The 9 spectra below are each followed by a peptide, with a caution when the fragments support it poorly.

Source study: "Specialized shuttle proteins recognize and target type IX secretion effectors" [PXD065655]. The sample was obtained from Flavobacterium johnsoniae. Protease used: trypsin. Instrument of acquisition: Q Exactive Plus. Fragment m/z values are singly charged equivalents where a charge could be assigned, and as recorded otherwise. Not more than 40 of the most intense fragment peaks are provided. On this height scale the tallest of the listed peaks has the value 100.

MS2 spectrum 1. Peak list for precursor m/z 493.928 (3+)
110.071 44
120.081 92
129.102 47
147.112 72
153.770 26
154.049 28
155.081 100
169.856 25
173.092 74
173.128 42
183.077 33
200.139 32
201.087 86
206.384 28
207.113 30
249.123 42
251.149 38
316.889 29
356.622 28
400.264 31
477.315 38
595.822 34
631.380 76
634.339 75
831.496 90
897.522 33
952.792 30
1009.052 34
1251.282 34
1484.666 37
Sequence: EAAEFTSLLENKK
Confidence: 0.90
Modifications: none | Measured neutral mass: 1478.762 Da | Stretches of unproven order: E1-A2, A3-T6, S7-L8, L9-K12
Assignments:
m/z 120.081: imm F
m/z 831.496: y_7
m/z 201.087: b_2
m/z 631.380: y_5
m/z 173.092: a_2
m/z 147.112: y_1
m/z 129.102: y_1-H2O
m/z 595.822: y_10-H2O^2+
m/z 183.077: b_2-H2O

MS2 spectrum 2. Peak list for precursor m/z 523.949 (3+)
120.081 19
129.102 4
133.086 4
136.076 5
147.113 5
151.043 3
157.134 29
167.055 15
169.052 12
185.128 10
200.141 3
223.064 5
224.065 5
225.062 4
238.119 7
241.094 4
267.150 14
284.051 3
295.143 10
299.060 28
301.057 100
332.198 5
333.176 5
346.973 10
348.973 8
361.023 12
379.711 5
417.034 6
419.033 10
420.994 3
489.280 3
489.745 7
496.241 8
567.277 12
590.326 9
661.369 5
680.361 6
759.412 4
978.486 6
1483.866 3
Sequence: AIFFLPSNLAYGEK
Confidence: 0.99
Modifications: none | Measured neutral mass: 1568.825 Da | Stretches of unproven order: A1-I2, F4-L5, P6-N8, G12-E13
Assignments:
m/z 157.134: a_2
m/z 120.081: imm F
m/z 567.277: y_5
m/z 185.128: b_2
m/z 496.241: y_4
m/z 489.745: y_9^2+
m/z 680.361: y_6
m/z 978.486: y_9
m/z 332.198: b_3
m/z 147.113: y_1
m/z 136.076: imm Y
m/z 333.176: y_3
m/z 129.102: y_1-H2O

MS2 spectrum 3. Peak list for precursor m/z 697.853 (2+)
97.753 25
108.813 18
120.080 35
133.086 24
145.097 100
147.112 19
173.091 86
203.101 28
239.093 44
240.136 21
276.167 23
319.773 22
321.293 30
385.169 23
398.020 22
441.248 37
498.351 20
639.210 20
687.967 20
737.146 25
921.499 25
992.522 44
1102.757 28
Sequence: TATEAGLFYFFK
Confidence: 0.90
Modifications: none | Measured neutral mass: 1393.691 Da | Stretches of unproven order: T1-A2, T3-E4, A5-Y9
Assignments:
m/z 145.097: a_2
m/z 173.091: b_2
m/z 992.522: y_8
m/z 441.248: y_3
m/z 120.080: imm F
m/z 385.169: b_4-H2O
m/z 147.112: y_1

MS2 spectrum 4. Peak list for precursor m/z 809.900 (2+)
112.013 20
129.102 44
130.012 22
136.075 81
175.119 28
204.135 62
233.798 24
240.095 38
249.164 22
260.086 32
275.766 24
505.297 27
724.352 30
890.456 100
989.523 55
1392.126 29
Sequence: KIM[Oxidation]GSIPM[Oxidation]PADAAER
Confidence: 0.60
Not ruled out: other 0.40
Measured neutral mass: 1617.785 Da
Assignments:
m/z 890.456: b_8
m/z 175.119: y_1

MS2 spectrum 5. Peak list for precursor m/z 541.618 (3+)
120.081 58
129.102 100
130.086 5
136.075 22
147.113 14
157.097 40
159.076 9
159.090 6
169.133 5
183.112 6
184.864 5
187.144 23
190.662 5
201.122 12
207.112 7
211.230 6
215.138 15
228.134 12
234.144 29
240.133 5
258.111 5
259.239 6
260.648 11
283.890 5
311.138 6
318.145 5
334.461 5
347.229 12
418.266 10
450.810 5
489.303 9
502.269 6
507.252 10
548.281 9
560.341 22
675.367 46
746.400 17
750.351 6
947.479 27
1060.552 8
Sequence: GVASFTLSNADAAALSK
Confidence: 0.99
Modifications: none | Measured neutral mass: 1621.832 Da | Stretches of unproven order: G1-V2, S4-L7, S8-N9
Assignments:
m/z 129.102: a_2
m/z 120.081: imm F
m/z 675.367: y_7
m/z 157.097: b_2
m/z 234.144: y_2
m/z 947.479: y_10
m/z 187.144: int. TL-CO
m/z 560.341: y_6
m/z 746.400: y_8
m/z 215.138: int. TL
m/z 147.113: y_1
m/z 228.134: b_3
m/z 201.122: y_4-NH3^2+
m/z 347.229: y_3
m/z 418.266: y_4
m/z 489.303: y_5
m/z 159.076: int. AS
m/z 130.086: y_1-NH3

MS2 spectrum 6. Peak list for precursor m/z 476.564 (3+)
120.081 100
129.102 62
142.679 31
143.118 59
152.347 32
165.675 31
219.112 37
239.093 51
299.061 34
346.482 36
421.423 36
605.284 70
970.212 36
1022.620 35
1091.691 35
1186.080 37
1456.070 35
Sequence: FAFTDQIDTNQK
Confidence: 0.60
Not ruled out: other 0.40
Measured neutral mass: 1426.670 Da
Assignments:
m/z 120.081: imm F
m/z 605.284: y_5
m/z 129.102: y_1-H2O
m/z 219.112: b_2

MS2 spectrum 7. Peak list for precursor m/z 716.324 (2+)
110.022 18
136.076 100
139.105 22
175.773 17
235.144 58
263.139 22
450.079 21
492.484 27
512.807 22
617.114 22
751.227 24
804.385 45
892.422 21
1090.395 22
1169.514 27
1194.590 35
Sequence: YVSDYGLSENER
Confidence: 0.60
Not ruled out: other 0.40
Measured neutral mass: 1430.633 Da
Assignments:
m/z 136.076: imm Y
m/z 235.144: a_2
m/z 804.385: y_7
m/z 1169.514: y_10
m/z 263.139: b_2

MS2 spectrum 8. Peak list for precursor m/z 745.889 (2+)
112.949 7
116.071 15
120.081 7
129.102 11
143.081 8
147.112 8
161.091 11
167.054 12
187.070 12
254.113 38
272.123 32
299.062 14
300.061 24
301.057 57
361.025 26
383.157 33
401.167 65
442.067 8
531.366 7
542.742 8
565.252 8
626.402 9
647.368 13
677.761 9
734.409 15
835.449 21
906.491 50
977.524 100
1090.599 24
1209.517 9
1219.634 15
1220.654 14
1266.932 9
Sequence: GVDELTSSLIGNGTK
Confidence: 0.90
Modifications: none | Measured neutral mass: 1489.763 Da | Stretches of unproven order: G1-D3, T6-T14
Assignments:
m/z 977.524: y_10
m/z 401.167: b_4
m/z 254.113: b_3-H2O
m/z 383.157: b_4-H2O
m/z 272.123: b_3
m/z 1090.599: y_11
m/z 1219.634: y_12
m/z 129.102: a_2
m/z 147.112: y_1

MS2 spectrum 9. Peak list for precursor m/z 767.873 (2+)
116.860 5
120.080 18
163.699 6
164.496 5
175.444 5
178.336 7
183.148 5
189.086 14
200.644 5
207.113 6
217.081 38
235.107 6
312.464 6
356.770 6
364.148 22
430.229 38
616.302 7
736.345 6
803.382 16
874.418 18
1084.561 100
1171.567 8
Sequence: SEFSPLASNATPEGK
Confidence: 0.90
Modifications: none | Measured neutral mass: 1533.731 Da | Stretches of unproven order: S1-E2, P5-L6, S8-T11, P12-K15
Assignments:
m/z 1084.561: y_11
m/z 217.081: b_2
m/z 430.229: y_4
m/z 364.148: b_3
m/z 874.418: y_9
m/z 120.080: imm F
m/z 803.382: y_8
m/z 189.086: a_2
m/z 235.107: int. FS
m/z 207.113: int. FS-CO